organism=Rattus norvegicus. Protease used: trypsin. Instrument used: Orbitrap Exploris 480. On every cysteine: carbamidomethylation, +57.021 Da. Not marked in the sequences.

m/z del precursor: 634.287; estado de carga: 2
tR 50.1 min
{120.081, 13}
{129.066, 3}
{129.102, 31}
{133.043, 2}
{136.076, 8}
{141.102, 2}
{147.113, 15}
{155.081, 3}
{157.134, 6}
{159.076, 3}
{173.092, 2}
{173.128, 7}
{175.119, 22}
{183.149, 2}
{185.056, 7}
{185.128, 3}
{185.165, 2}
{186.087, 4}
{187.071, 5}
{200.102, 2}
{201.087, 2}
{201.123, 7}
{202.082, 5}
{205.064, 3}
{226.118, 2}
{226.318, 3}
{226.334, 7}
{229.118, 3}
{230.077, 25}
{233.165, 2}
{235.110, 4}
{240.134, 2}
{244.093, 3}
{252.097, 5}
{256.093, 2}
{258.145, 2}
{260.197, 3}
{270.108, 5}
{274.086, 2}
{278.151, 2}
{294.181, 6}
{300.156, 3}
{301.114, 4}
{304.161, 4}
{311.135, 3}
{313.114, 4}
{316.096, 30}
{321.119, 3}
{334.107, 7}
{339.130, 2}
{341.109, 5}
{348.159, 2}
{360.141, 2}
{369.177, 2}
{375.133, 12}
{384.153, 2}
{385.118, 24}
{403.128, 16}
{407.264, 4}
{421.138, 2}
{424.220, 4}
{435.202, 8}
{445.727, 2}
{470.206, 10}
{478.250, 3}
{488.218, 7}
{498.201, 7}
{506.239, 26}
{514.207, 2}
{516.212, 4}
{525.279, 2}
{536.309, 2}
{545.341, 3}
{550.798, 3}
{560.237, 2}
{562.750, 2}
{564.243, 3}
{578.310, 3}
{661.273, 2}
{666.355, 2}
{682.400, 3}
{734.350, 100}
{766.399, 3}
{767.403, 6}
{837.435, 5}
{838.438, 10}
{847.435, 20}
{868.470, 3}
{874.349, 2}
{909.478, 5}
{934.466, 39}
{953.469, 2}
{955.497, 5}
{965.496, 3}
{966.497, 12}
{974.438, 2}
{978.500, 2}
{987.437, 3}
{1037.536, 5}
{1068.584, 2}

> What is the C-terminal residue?
Arginine, i.e. R.

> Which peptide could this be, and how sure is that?
EGM(+15.99)SIVEAMER (99%)

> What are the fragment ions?
y1+ at 175.12, y2+ at 304.16, y3+ at 435.20, y4+ at 506.24, y6+ at 734.35, y7+ at 847.44, y7++ at 424.22, y8+ at 934.47, b2+ at 187.07, b3+ at 334.11, b4+ at 421.14, b3-CH4SO+ at 270.11, b3-H2O+ at 316.10, b4-H2O+ at 403.13, b5-H2O+ at 516.21, a2+ at 159.08, internal-EA-CO at 173.09, internal-SI-CO at 173.13, internal-EA at 201.09, internal-SI at 201.12, internal-GM(+15.99) at 205.06, internal-VE at 229.12, internal-VEA at 300.16, internal-M(+15.99)SI at 348.16
Likely interfering peptide: DNAGAATEEFIK [z=2] - y1+ at 147.11, b2+ at 230.08, y2+ at 260.20, b3+ at 301.11, y3+ at 407.26, y4+ at 536.31, y6+ at 766.40, y7+ at 837.44, y9+ at 965.50